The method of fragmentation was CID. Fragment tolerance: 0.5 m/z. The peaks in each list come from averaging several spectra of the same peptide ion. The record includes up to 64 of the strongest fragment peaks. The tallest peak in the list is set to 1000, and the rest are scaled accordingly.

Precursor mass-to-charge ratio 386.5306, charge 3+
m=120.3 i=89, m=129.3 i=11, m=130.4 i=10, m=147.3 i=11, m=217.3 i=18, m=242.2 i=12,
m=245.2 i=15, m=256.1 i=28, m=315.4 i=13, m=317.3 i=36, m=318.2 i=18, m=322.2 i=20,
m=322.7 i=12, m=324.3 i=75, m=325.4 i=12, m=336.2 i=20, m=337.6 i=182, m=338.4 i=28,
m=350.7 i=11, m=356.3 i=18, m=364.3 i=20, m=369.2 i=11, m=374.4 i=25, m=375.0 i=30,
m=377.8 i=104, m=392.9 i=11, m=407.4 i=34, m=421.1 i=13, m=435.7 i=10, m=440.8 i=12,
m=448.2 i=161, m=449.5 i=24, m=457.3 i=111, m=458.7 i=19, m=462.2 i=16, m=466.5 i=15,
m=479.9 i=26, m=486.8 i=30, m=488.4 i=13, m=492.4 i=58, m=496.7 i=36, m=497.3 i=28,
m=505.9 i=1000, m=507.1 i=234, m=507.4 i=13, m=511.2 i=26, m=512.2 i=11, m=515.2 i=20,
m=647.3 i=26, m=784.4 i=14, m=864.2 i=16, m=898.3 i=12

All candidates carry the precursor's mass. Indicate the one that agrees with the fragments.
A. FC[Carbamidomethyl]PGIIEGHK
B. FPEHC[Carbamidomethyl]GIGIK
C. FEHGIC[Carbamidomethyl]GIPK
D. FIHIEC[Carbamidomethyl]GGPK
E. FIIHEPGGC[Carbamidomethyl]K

Select B (FPEHC[Carbamidomethyl]GIGIK). Matched b and y ion counts: 3 for A, 18 for B, 4 for C, 8 for D and 13 for E.

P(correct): 99%
Assigned peaks: imm F (120.3); b4^2 (256.1); y3 (317.3); y6^2 (324.3); b5^2 (336.2); y9^3 (337.6); b3 (374.4); y8-H2O^2 (448.2); y8^2 (457.3); y9^2 (505.9); b4 (511.2); b4 isotope (512.2); y6 (647.3)